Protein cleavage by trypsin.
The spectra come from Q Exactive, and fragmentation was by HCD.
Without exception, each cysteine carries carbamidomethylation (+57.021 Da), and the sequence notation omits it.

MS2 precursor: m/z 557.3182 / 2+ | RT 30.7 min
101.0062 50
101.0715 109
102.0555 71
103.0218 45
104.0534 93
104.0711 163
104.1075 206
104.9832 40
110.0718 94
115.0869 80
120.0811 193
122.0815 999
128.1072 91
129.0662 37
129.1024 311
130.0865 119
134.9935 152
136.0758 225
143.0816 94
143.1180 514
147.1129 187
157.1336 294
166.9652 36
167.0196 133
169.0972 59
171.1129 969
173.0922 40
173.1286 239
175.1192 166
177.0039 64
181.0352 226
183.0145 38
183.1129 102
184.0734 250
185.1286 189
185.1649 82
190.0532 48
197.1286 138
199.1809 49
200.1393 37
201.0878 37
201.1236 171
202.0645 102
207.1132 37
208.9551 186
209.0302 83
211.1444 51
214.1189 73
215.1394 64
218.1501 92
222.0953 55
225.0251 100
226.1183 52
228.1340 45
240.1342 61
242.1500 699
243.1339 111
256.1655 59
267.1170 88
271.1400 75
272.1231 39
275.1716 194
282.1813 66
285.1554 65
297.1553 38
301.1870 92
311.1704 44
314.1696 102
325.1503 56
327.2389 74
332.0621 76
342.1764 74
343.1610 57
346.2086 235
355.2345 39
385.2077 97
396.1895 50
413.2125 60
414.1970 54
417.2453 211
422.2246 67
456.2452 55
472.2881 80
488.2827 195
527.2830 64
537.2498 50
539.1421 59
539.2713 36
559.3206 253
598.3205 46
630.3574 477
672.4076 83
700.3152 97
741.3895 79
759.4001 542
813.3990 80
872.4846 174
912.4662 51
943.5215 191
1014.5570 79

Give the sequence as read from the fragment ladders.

A neutral mass of 1112.622 Da follows from the precursor at m/z 557.3182 with charge 2+.

For the y series, read from the C-terminus and start from water plus a proton (19.018):
y1 147.1129: +128.0951 = K
y2 218.1501: +71.0372 = A
y3 275.1716: +57.0215 = G
y4 346.2086: +71.0370 = A
y5 417.2453: +71.0367 = A
y6 488.2827: +71.0374 = A
y7 559.3206: +71.0379 = A
y8 630.3574: +71.0368 = A
y9 759.4001: +129.0427 = E
y10 872.4846: +113.0845 = L/I
y11 943.5215: +71.0369 = A
y12 1014.5570: +71.0355 = A
Interval from the last y ion to the full peptide (MH+): 99.07 = V

In the b series, reading runs from the N-terminus and begins at a proton (1.007):
b2 171.1129: +170.1056 = tentatively A + V, or G + L/I, order unknown
b3 242.1500: +71.0371 = A
b4 355.2345: +113.0845 = L/I

Result: VAALEAAAAAGAK, 1112.619 Da (calculated). The ladders do not distinguish L from I.

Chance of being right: 99%
Identified fragments: 102.06 = E immonium, 129.10 = y1-H2O, 130.09 = y1-NH3, 143.12 = a2, 147.11 = y1, 171.11 = b2, 200.14 = y2-H2O, 201.12 = y2-NH3, 214.12 = int. AAA, 218.15 = y2, 242.15 = b3, 256.17 = int. AAL, 271.14 = int. AAAG, 272.12 = int. EAA, 275.17 = y3, 285.16 = int. AAAA, 314.17 = int. ALE, 327.24 = a4, 343.16 = int. EAAA, 346.21 = y4, 355.23 = b4, 385.21 = int. AALE, 417.25 = y5, 488.28 = y6, 559.32 = y7, 630.36 = y8, 741.39 = y9-H2O, 759.40 = y9, 872.48 = y10, 943.52 = y11, 1014.56 = y12